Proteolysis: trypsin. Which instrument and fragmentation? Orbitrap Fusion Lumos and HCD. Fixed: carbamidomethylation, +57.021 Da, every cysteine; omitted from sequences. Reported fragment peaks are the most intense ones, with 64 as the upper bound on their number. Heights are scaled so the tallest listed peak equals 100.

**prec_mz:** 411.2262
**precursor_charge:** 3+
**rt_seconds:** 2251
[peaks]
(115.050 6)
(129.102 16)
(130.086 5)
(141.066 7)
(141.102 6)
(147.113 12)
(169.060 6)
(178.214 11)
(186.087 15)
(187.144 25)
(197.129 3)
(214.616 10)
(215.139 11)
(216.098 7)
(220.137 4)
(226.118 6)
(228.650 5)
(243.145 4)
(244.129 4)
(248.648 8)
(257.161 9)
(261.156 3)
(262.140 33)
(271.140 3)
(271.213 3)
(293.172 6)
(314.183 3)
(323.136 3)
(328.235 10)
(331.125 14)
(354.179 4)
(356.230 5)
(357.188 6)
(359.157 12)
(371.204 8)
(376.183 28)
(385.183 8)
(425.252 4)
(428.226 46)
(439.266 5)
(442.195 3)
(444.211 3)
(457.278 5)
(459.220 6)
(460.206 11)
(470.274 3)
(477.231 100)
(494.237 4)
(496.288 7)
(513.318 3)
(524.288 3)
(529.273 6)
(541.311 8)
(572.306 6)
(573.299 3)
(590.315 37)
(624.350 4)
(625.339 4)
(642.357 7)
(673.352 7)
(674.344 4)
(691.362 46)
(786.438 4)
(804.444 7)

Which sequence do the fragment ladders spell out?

The neutral mass calculated from the precursor m/z 411.2262 and charge 3+ is 1230.657 Da.

y ions: C-terminus first, starting mass water plus a proton (19.018):
y1 147.113: +128.095 = K
y2 262.140: +115.027 = D
y3 376.183: +114.043 = N
y4 477.231: +101.048 = T
y5 590.315: +113.084 = L/I
y6 691.362: +101.047 = T
y7 804.444: +113.082 = L/I
Whole peptide (MH+) minus the last y ion: 427.22 = a stretch that the mass alone does not identify

Take a proton (1.007) as the start and read the b series from the N-terminus:
b2 186.087: +185.080 = a gap, perhaps A + N, or G + Q
b ion 428.226: +242.139 = a gap, perhaps E + L/I, or K + N
b ion 541.311: +113.085 = L/I
b ion 642.357: +101.046 = T

These singly charged ions give only part of the sequence: {185.080}{242.139}LTLTNDK. L stands for leucine or isoleucine, which have the same mass.

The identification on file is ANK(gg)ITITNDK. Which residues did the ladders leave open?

- AN: calculated 185.080, observed 185.080
- K(gg): calculated 242.138, observed 242.139
Calculated mass 1230.657 Da; observed 1230.657 Da.

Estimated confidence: almost certain, 99%
Matched peaks:
* 129.102 = y1-H2O
* 130.086 = y1-NH3
* 147.113 = y1
* 169.060 = b2-NH3
* 186.087 = b2
* 187.144 = internal IT-CO
* 197.129 = internal IT-H2O
* 214.616 = b3^2
* 215.139 = internal IT
* 216.098 = internal TN
* 244.129 = y2-H2O
* 262.140 = y2
* 328.235 = internal K(gg)I-CO
* 331.125 = internal TND
* 356.230 = internal K(gg)I
* 357.188 = internal NK(gg)
* 359.157 = y3-NH3
* 376.183 = y3
* 428.226 = b3
* 439.266 = internal K(gg)IT-H2O
* 444.211 = internal ITND
* 457.278 = internal K(gg)IT
* 459.220 = y4-H2O
* 460.206 = y4-NH3
* 470.274 = internal NK(gg)I
* 477.231 = y4
* 513.318 = a4
* 524.288 = b4-NH3
* 541.311 = b4
* 572.306 = y5-H2O
* 590.315 = y5
* 624.350 = b5-H2O
* 642.357 = b5
* 673.352 = y6-H2O
* 691.362 = y6
* 786.438 = y7-H2O
* 804.444 = y7